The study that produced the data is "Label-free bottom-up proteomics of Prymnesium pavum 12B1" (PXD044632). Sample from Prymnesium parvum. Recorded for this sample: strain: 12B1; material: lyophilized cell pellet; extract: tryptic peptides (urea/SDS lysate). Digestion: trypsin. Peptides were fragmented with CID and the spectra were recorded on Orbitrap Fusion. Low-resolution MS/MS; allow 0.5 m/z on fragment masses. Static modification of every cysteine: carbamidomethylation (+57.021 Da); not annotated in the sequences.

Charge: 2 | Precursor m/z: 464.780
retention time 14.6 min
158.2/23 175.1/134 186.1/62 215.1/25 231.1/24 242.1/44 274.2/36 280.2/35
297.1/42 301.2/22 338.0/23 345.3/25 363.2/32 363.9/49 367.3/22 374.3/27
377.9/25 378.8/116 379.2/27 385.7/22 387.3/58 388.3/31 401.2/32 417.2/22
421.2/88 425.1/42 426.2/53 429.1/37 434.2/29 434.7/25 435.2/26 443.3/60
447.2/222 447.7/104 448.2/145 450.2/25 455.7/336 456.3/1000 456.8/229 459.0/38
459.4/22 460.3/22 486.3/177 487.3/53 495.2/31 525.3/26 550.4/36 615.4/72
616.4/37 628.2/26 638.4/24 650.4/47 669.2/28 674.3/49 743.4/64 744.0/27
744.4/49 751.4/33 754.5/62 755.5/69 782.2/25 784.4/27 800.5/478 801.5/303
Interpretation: KGQEVLVR
Confidence: 99%
Modified residues: none
Molecular formula: C40H73N13O12
Calculated monoisotopic mass: 927.5502 Da
Intensity explained: 41%
Cleavages seen: 7 of 7
Neutral mass: 927.545 Da
Stretches of unproven order: none
Interpreted peaks:
158.2/23 [unassigned] 175.1/134 [y1] 186.1/62 [b2] 215.1/25 [unassigned] 231.1/24 [unassigned] 242.1/44 [unassigned] 274.2/36 [y2] 280.2/35 [unassigned]
297.1/42 [b3-NH3] 301.2/22 [unassigned] 338.0/23 [unassigned] 345.3/25 [unassigned] 363.2/32 [unassigned] 363.9/49 [unassigned] 367.3/22 [unassigned] 374.3/27 [unassigned]
377.9/25 [unassigned] 378.8/116 [unassigned] 379.2/27 [unassigned] 385.7/22 [unassigned] 387.3/58 [y3] 388.3/31 [unassigned] 401.2/32 [unassigned] 417.2/22 [unassigned]
421.2/88 [unassigned] 425.1/42 [b4-H2O] 426.2/53 [b4-NH3] 429.1/37 [unassigned] 434.2/29 [unassigned] 434.7/25 [unassigned] 435.2/26 [unassigned] 443.3/60 [b4]
447.2/222 [unassigned] 447.7/104 [unassigned] 448.2/145 [unassigned] 450.2/25 [unassigned] 455.7/336 [precursor-H2O++] 456.3/1000 [unassigned] 456.8/229 [unassigned] 459.0/38 [unassigned]
459.4/22 [unassigned] 460.3/22 [unassigned] 486.3/177 [y4] 487.3/53 [y4 13C] 495.2/31 [unassigned] 525.3/26 [b5-NH3] 550.4/36 [unassigned] 615.4/72 [y5]
616.4/37 [y5 13C] 628.2/26 [unassigned] 638.4/24 [b6-NH3] 650.4/47 [unassigned] 669.2/28 [unassigned] 674.3/49 [unassigned] 743.4/64 [y6] 744.0/27 [unassigned]
744.4/49 [unassigned] 751.4/33 [unassigned] 754.5/62 [b7] 755.5/69 [unassigned] 782.2/25 [unassigned] 784.4/27 [unassigned] 800.5/478 [y7] 801.5/303 [y7 13C]